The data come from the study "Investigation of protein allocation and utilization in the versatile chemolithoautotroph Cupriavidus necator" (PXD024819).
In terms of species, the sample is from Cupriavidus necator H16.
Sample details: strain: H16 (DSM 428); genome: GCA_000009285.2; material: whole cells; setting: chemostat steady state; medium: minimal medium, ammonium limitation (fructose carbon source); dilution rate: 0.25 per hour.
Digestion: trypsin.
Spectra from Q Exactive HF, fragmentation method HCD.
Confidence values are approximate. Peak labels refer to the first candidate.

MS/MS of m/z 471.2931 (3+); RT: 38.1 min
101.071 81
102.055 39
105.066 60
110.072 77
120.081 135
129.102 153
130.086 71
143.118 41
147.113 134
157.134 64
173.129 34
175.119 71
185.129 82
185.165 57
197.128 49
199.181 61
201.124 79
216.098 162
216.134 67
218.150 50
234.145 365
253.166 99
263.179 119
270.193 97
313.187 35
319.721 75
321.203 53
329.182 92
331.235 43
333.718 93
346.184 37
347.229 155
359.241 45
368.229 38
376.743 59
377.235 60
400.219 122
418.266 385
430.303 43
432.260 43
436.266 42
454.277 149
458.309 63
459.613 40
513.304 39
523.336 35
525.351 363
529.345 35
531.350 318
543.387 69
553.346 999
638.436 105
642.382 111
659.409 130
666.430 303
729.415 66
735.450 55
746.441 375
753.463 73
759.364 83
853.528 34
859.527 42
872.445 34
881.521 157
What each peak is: 101.07 is Imm-Q, 129.10 is y1-H2O, 130.09 is y1-NH3, 147.11 is y1, 157.13 is int. IA-CO, 175.12 is b3-H2O++, 185.13 is int. IA, 201.12 is y4-NH3++, 216.10 is int. SQ, 216.13 is y2-H2O, 234.15 is y2, 253.17 is b2-NH3, 270.19 is b2, 313.19 is int. QIA, 321.20 is y6-H2O++, 329.18 is int. LSQ, 333.72 is b6++, 347.23 is y3, 368.23 is b7-H2O++, 377.24 is b7++, 400.22 is int. SQIA, 418.27 is y4, 432.26 is b8-H2O++, 436.27 is b4-H2O, 454.28 is b4, 525.35 is a5, 531.35 is y5, 553.35 is b5, 638.44 is a6, 642.38 is y6-NH3, 659.41 is y6, 666.43 is b6, 729.42 is y7-NH3, 735.45 is b7-H2O, 746.44 is y7, 753.46 is b7, 853.53 is a8, 859.53 is y8, 881.52 is b8
Peptide: LRPSVLSQIAISK
ID confidence: 0.99
Alternatives: none close
Modifications: none; Formula: C63H114N18O18; Precursor mass error: +1.1 ppm; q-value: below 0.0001; From protein: Serine protein kinase (prkA, Q0K3C7); Residues: 195-207; Precursor neutral mass: 1410.857 Da; Residues whose order the peaks leave open: L1-R2, P3-S4